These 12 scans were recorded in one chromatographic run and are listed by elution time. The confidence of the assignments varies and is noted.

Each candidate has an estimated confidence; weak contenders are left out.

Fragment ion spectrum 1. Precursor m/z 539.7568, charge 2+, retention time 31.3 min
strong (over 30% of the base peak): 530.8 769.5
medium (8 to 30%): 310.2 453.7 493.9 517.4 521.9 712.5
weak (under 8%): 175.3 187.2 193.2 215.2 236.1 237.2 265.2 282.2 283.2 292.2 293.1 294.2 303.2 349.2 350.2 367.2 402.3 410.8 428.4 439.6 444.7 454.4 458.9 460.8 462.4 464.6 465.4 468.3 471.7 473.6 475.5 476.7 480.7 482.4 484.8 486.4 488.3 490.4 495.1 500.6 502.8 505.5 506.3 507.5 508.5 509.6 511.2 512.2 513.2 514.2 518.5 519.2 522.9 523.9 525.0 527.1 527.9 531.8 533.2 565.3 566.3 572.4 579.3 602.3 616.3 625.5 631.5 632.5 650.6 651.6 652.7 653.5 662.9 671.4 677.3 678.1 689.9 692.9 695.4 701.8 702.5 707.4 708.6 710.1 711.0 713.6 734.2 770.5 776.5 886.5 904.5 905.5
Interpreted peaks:
m/z 402.3: y3
m/z 565.3: y4
m/z 712.5: y5
m/z 769.5: y6
m/z 453.7: y7²⁺
m/z 310.2: b2
m/z 367.2: b3
m/z 514.2: b4
m/z 677.3: b5
m/z 776.5: b6
m/z 904.5: b7
m/z 292.2: b2-H2O
m/z 282.2: a2
m/z 530.8: p-H2O²⁺
m/z 566.3: y4+i
m/z 713.6: y5+i
m/z 770.5: y6+i
m/z 905.5: b7+i
Possible peptides:
- [+57.0215]-DHGFYVQR	low
- D[+57.0215]HGFYVQR	very low
- DH[+57.0215]GFYVQR	very low
The fragments leave the site open.

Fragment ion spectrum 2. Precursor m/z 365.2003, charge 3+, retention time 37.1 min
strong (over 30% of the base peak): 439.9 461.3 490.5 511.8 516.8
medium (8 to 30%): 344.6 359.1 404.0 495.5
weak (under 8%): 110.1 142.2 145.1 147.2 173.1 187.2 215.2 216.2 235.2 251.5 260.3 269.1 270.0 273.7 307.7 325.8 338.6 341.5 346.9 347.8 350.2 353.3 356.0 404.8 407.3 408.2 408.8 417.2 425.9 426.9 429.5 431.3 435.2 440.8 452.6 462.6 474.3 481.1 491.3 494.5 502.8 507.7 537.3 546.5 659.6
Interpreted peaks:
m/z 546.5: y4
m/z 659.6: y5
m/z 404.0: y6²⁺
m/z 461.3: y7²⁺
m/z 511.8: y8²⁺
m/z 173.1: b2
m/z 435.2: b4
m/z 145.1: a2
m/z 260.3: a3
m/z 359.1: p-H2O³⁺
Possible peptides:
- ATDFIDK[+57.0215]VK	medium

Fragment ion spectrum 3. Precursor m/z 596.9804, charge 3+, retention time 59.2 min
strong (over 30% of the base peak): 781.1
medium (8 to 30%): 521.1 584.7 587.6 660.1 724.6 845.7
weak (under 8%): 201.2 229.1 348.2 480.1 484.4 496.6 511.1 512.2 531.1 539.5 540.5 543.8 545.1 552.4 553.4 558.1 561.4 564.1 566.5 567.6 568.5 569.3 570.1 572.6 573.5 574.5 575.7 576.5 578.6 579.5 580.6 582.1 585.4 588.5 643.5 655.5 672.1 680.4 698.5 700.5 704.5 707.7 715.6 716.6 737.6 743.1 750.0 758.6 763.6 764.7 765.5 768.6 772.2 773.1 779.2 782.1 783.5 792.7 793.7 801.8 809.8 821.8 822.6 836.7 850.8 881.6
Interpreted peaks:
m/z 584.7: y5
m/z 655.5: y6
m/z 660.1: y12²⁺
m/z 724.6: y13²⁺
m/z 781.1: y14²⁺
m/z 521.1: y14³⁺
m/z 845.7: y15²⁺
m/z 229.1: b2
m/z 585.4: b5
m/z 793.7: b14²⁺
m/z 836.7: y15-H2O²⁺
m/z 201.2: a2
Possible peptides:
- VELENGHEILAH[+57.0215]VSGK	medium

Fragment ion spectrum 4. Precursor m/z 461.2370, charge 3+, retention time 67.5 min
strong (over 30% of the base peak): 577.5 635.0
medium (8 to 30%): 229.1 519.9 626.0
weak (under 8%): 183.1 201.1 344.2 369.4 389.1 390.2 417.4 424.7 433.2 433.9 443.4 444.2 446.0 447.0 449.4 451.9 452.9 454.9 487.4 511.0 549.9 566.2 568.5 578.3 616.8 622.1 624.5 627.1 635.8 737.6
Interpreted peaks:
m/z 369.4: y6²⁺
m/z 519.9: y9²⁺
m/z 577.5: y10²⁺
m/z 635.0: y11²⁺
m/z 229.1: b2
m/z 568.5: y10-H2O²⁺
m/z 626.0: y11-H2O²⁺
m/z 201.1: a2
Possible peptides:
- IDDN[+0.9840]GELHLLNK	fairly high
PTMs: deamidation on N4
Bonds covered: 4 of 11
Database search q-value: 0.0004

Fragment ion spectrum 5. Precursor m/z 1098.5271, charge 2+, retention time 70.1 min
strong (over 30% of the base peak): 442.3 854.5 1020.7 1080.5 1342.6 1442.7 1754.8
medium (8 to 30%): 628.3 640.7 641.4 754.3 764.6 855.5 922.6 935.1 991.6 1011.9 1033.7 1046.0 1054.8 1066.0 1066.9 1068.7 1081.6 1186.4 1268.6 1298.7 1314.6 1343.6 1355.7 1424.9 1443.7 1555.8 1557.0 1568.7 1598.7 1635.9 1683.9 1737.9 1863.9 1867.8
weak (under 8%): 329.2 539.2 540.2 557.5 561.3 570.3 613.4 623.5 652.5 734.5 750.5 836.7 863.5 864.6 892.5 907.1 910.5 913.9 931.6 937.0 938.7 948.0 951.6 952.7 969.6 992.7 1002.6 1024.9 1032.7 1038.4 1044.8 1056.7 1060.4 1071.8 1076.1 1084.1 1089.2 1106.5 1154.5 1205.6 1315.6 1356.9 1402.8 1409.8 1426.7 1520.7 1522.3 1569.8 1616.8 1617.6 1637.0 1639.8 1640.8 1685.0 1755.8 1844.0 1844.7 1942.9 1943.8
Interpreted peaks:
m/z 329.2: y3
m/z 442.3: y4
m/z 557.5: y5
m/z 628.3: y6
m/z 854.5: y8
m/z 991.6: y9
m/z 1268.6: y11
m/z 1355.7: y12
m/z 1442.7: y13
m/z 1555.8: y14
m/z 1683.9: y16
m/z 1844.0: y17
m/z 922.6: y17²⁺
m/z 1942.9: y18
m/z 1020.7: y19²⁺
m/z 570.3: b5
m/z 641.4: b6
m/z 754.3: b7
m/z 1205.6: b11
m/z 1342.6: b12
m/z 1568.7: b14
m/z 1639.8: b15
m/z 1754.8: b16
m/z 1867.8: b17
m/z 910.5: b9-H2O
m/z 613.4: a6
m/z 1314.6: a12
m/z 855.5: y8+i
m/z 992.7: y9+i
m/z 1343.6: b12+i
m/z 1356.9: y12+i
m/z 1443.7: y13+i
m/z 1569.8: b14+i
m/z 1640.8: b15+i
m/z 1685.0: y16+i
m/z 1755.8: b16+i
m/z 1943.8: y18+i
Possible peptides:
- [+57.0215]-VPVC[+57.0215]GAISSYNHPEADIGPR	fairly high
PTMs: carbamidomethylation on the N-terminus and carbamidomethylation on C4
Bonds covered: 15 of 19
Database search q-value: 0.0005

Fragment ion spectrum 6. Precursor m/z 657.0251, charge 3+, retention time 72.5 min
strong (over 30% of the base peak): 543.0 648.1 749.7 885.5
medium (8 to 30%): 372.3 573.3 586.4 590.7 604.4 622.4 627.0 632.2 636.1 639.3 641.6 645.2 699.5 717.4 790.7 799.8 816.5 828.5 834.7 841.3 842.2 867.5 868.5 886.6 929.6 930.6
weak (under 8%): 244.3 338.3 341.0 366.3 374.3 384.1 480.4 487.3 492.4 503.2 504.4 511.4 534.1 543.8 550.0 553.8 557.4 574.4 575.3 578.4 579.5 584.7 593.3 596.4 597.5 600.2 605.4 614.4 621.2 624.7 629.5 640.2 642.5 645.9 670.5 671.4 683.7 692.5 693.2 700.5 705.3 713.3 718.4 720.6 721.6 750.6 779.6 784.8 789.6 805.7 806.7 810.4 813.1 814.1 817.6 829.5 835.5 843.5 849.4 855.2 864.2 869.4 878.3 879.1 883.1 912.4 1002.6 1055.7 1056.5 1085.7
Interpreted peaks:
m/z 372.3: y4
m/z 487.3: y5
m/z 586.4: y6
m/z 699.5: y7
m/z 828.5: y8
m/z 543.0: y10²⁺
m/z 749.7: y14²⁺
m/z 834.7: y16²⁺
m/z 590.7: y17³⁺
m/z 636.1: b12²⁺
m/z 799.8: b15²⁺
m/z 867.5: b9-H2O
m/z 627.0: b12-H2O²⁺
m/z 790.7: b15-H2O²⁺
m/z 700.5: y7+i
m/z 829.5: y8+i
m/z 868.5: b9-H2O+i
Possible peptides:
- EATGLGLKDAK[+57.0215]ELVDGAPK	low
- EATGLGLKDAKE[+57.0215]LVDGAPK	very low
- EATGLGLKD[+57.0215]AKELVDGAPK	very low
The fragments leave the site open.

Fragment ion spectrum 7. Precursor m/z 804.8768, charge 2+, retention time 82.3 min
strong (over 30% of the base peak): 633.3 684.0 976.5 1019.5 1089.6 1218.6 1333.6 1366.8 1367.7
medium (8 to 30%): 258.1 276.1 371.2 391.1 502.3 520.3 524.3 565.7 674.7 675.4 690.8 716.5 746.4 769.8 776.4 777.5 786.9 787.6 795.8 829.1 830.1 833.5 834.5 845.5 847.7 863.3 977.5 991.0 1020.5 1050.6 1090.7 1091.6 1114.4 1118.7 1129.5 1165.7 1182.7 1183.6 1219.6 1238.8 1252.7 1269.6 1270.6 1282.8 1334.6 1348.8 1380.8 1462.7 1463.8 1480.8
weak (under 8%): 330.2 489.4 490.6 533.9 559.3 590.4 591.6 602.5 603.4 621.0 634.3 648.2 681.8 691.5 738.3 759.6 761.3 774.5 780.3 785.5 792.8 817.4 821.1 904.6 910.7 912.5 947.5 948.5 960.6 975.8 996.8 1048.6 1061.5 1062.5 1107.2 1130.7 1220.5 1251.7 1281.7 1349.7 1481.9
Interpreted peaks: -
Possible peptides: not identified

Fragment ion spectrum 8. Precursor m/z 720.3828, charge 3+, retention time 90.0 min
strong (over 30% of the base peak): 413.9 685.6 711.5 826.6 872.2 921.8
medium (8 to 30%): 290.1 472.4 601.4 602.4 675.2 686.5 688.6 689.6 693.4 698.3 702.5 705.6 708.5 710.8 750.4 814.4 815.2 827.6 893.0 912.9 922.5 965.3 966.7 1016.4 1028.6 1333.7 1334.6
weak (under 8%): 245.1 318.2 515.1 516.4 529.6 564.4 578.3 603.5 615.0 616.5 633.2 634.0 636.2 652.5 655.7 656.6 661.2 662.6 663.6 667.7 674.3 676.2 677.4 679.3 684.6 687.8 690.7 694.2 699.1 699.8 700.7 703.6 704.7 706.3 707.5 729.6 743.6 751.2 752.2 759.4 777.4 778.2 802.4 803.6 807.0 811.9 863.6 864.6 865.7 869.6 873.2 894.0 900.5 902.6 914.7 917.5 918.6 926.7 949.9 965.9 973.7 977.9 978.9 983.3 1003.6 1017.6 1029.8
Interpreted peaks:
m/z 472.4: y4
m/z 601.4: y5
m/z 729.6: y6
m/z 826.6: y7
m/z 1028.6: y9
m/z 564.4: y10²⁺
m/z 685.6: y12²⁺
m/z 750.4: y13²⁺
m/z 814.4: y14²⁺
m/z 872.2: y15²⁺
m/z 921.8: y16²⁺
m/z 318.2: b2
m/z 1333.7: b11
m/z 711.5: y6-H2O
m/z 413.9: y7²⁺ or y11-H2O³⁺
m/z 827.6: y7+i
m/z 1029.8: y9+i
m/z 1334.6: b11+i
Possible peptides:
- [+57.0215]-FIVDKENEVSDPKELIAR	medium

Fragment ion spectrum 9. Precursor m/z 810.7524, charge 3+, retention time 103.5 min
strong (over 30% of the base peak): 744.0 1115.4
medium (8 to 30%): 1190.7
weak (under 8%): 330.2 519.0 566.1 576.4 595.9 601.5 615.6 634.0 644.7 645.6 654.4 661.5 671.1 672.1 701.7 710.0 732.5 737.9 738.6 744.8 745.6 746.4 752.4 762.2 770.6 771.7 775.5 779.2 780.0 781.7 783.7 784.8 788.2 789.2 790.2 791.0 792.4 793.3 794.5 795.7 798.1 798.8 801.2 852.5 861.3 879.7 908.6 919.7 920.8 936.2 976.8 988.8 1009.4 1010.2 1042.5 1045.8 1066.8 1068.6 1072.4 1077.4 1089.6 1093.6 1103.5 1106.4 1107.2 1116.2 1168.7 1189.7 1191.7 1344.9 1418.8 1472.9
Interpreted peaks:
m/z 745.6: y7
m/z 908.6: y8
m/z 576.4: y10²⁺
m/z 879.7: y15²⁺
m/z 936.2: y16²⁺
m/z 1066.8: y18²⁺
m/z 1115.4: y19²⁺
m/z 744.0: y19³⁺
m/z 746.4: y7+i
Possible peptides:
- SLPNFLESFKDDKYTNVGNLK selected as M+1	high
PTMs: none
Bonds covered: 7 of 20
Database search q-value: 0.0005

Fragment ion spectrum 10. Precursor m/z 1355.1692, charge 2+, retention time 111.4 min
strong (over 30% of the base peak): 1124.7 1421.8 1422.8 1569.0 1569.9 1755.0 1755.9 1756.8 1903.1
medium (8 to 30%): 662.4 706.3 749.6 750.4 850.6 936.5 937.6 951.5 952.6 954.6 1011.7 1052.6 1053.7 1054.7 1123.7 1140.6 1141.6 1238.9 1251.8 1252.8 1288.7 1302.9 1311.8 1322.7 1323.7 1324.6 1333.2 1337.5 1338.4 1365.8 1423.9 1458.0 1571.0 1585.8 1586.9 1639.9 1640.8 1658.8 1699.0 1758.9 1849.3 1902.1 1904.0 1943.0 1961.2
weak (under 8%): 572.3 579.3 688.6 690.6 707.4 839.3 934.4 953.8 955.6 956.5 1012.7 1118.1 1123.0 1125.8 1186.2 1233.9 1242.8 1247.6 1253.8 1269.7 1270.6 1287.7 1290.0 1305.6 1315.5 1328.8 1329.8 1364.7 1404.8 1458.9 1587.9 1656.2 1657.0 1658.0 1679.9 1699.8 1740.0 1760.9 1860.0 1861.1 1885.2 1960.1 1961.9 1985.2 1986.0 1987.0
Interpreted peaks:
m/z 662.4: y5
m/z 749.6: y6
m/z 850.6: y7
m/z 951.5: y8
m/z 1052.6: y9
m/z 1252.8: y11
m/z 1365.8: y12
m/z 1422.8: y13
m/z 1569.9: y14
m/z 1699.0: y15
m/z 1755.9: y16
m/z 1903.1: y17
m/z 1311.8: y24²⁺
m/z 706.3: b7
m/z 954.6: b9
m/z 1011.7: b10
m/z 1140.6: b11
m/z 1287.7: b12
m/z 1586.9: b15
m/z 1658.0: b16
m/z 1758.9: b17
m/z 1860.0: b18
m/z 1404.8: y13-H2O
m/z 1885.2: y17-H2O
m/z 1124.7: y20-H2O²⁺
m/z 1302.9: y24-H2O²⁺
m/z 688.6: b7-H2O
m/z 937.6: b9-NH3
m/z 1269.7: b12-H2O
m/z 1639.9: b16-H2O
m/z 1943.0: b19-H2O
m/z 1123.7: y10 or b11-NH3
m/z 707.4: b7+i
m/z 952.6: y8+i
m/z 955.6: b9+i
m/z 1253.8: y11+i
m/z 1423.9: y13+i
m/z 1571.0: y14+i
m/z 1587.9: b15+i
m/z 1658.8: b16+i
m/z 1756.8: y16+i
m/z 1861.1: b18+i
m/z 1904.0: y17+i
Possible peptides:
- SKGGNYVTFGEFGLQ[+0.9840]ATTTSWITSR	low
- SKGGNYVTFGEFGLQATTTSWITSR selected as M+1	very low
- SKGGN[+0.9840]YVTFGEFGLQATTTSWITSR	very low

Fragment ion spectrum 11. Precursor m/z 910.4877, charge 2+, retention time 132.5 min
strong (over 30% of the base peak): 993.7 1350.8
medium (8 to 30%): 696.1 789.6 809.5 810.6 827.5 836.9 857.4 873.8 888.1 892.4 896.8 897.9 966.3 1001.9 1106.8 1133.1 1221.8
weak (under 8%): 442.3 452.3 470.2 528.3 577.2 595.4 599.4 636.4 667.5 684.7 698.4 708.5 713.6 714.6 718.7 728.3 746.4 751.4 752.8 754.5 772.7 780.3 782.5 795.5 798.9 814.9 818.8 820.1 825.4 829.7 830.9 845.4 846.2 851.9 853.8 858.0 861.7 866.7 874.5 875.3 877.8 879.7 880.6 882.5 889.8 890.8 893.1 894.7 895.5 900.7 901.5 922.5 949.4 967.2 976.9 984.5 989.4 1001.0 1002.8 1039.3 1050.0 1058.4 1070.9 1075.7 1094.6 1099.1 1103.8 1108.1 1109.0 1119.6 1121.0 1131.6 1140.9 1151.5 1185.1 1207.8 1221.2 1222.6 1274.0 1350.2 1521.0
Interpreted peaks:
m/z 595.4: y5
m/z 708.5: y6
m/z 896.8: y8
m/z 993.7: y9
m/z 1106.8: y10
m/z 1221.8: y11
m/z 1350.8: y12
m/z 1521.0: y14
m/z 599.4: b6
m/z 714.6: b7
m/z 827.5: b8
m/z 452.3: b5-H2O
m/z 1094.6: b11-H2O
m/z 809.5: y7 or b8-H2O
Possible peptides:
- EAVGIQ[+0.9840]DLPSTLYTALK	high
PTMs: deamidation on Q6
Bonds covered: 8 of 16
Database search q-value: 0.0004

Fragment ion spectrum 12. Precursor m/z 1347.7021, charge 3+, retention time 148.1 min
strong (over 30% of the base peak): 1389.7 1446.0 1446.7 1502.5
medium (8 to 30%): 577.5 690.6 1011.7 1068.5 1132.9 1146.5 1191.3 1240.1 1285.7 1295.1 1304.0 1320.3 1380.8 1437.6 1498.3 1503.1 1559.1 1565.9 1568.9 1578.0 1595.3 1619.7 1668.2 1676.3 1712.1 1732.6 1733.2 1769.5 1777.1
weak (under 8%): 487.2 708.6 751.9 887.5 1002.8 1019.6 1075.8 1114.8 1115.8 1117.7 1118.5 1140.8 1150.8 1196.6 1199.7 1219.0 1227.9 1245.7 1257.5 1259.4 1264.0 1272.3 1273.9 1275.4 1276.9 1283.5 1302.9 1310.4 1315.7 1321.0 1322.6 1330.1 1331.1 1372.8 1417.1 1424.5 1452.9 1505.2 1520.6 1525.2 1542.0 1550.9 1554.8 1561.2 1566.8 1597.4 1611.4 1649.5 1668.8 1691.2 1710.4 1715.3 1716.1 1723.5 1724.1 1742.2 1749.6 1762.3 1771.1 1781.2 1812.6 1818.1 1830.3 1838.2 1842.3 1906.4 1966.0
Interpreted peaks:
m/z 577.5: y5
m/z 690.6: y6
m/z 1568.9: y14
m/z 1146.5: y21²⁺
m/z 1240.1: y23²⁺
m/z 1389.7: y26²⁺
m/z 1446.0: y27²⁺
m/z 1502.5: y28²⁺
m/z 1595.3: y30²⁺
m/z 1668.8: y31²⁺
m/z 1712.1: y32²⁺
m/z 1769.5: y33²⁺
m/z 1150.8: b11
m/z 1321.0: b13
m/z 1676.3: b32²⁺
m/z 1733.2: b33²⁺
m/z 1838.2: b35²⁺
m/z 1777.1: y16-H2O
m/z 1380.8: y26-H2O²⁺
m/z 1437.6: y27-H2O²⁺
m/z 1019.6: b10-H2O
m/z 1245.7: b12-H2O
Possible peptides:
- EVTSSDSFALLLGNEGEGVN[+0.9840]PELLAHTTQNLIIPIYGK	very low
- EVTSSDSFALLLGNEGEGVNPELLAHTTQN[+0.9840]LIIPIYGK	very low
- EVTSSDSFALLLGNEGEGVNPELLAHTTQ[+0.9840]NLIIPIYGK	very low
- EVTSSDSFALLLGN[+0.9840]EGEGVNPELLAHTTQNLIIPIYGK	very low
The fragments leave the site open.

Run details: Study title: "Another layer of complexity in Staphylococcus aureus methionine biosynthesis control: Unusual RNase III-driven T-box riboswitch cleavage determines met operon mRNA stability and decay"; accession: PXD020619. Biological source: Staphylococcus aureus subsp. aureus str. Newman. The sample: strain: Newman; material: cells; medium: chemically defined medium without methionine; treatment: methionine addition after methionine deprivation; dose: 10 mM methionine; time: 60 min after methionine addition; method: Orbitrap Elite, label-free. Digestion protease: trypsin. Which fragmentation method? CID. Low-resolution MS/MS; allow 0.5 m/z on fragment masses.